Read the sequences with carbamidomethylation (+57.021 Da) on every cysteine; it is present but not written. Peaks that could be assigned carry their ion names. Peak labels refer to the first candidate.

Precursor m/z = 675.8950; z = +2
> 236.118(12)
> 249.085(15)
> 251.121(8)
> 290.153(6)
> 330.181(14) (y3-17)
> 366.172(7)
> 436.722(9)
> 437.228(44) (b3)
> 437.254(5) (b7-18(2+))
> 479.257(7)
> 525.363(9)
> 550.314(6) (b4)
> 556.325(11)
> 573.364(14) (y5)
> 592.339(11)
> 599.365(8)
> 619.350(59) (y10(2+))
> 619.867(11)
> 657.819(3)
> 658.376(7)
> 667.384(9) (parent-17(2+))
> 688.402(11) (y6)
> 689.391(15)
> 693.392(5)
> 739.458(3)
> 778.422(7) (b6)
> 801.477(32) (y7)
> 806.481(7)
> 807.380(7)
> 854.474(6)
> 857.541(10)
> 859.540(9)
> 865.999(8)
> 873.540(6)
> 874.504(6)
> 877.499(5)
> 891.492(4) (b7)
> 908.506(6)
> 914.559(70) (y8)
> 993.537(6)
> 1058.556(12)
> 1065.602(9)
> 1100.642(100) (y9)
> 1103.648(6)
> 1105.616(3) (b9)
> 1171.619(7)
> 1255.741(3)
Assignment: IHWLLDLITAR - 0.99
Modifications: none | Monoisotopic mass: 1349.7820 Da | Precursor mass error: -4.8 ppm | Intensity explained: 59% | Bonds covered: 8 of 10 | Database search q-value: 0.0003 | Protein: Alpha-L-iduronidase (Idua, P48441) | Position in protein: 80-90 | Organism: Mus musculus

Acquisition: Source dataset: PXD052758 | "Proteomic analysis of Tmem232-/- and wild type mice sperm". The biological source of the sample is Mus musculus. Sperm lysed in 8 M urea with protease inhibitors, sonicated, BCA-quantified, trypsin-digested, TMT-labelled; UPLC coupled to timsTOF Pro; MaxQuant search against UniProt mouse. Experimental condition: material: sperm from caudal epididymis; time: 8 weeks old; multiplexed genotypes: Tmem232 knockout and wild type. Digestion of the proteins employed trypsin. Instrument used: timsTOF Pro. These are deconvoluted peaks, so an ion of higher charge, the precursor included, can appear at its 1+ m/z.